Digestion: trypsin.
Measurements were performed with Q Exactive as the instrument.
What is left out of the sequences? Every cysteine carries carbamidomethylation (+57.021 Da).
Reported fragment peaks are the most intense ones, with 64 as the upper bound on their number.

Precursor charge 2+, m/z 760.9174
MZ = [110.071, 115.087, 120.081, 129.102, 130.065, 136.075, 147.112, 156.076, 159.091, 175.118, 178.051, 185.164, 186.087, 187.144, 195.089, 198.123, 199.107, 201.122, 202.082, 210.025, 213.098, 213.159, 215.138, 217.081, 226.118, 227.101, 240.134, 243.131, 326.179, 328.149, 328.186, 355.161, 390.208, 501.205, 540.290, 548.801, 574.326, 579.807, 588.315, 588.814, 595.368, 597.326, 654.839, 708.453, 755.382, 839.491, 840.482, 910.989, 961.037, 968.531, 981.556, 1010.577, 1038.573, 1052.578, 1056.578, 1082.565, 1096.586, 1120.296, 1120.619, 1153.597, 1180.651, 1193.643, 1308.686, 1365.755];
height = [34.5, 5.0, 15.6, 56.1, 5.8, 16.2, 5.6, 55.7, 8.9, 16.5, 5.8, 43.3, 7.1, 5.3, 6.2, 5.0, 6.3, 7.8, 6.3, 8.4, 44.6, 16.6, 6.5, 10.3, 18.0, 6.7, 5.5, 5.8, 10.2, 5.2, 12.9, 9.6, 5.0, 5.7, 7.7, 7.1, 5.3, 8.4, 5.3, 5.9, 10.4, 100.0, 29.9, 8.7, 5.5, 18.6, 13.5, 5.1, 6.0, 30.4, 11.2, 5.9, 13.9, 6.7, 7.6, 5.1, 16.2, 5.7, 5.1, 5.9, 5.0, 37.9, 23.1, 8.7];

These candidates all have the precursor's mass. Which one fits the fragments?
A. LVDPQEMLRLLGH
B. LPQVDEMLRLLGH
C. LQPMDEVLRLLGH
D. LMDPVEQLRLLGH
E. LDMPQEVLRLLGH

A, sequence LVDPQEMLRLLGH. Matched b and y ions: 17 for A, 9 for B, 7 for C, 7 for D and 7 for E.

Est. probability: 99%
Annotated peaks:
| m/z | ion |
|---|---|
| 597.326 | y10^2 |
| 156.076 | y1 |
| 213.098 | y2 |
| 185.164 | a2 |
| 1193.643 | y10 |
| 110.071 | immonium H |
| 968.531 | y8 |
| 654.839 | y11^2 |
| 1308.686 | y11 |
| 839.491 | y7 |
| 226.118 | internal PQ |
| 213.159 | b2 |
| 1096.586 | y9 |
| 328.186 | b3 |
| 595.368 | y5 |
| 326.179 | y3 |
| 355.161 | internal PQE |
| 708.453 | y6 |
| 1365.755 | b12 |
| 540.290 | y9-17^2 |
| 548.801 | y9^2 |
| 195.089 | y2-18 |
| 588.814 | y10-17^2 |
| 755.382 | internal PQEMLR |
| 588.315 | y10-18^2 |
| 1082.565 | b9 |
| 198.123 | internal PQ-28 |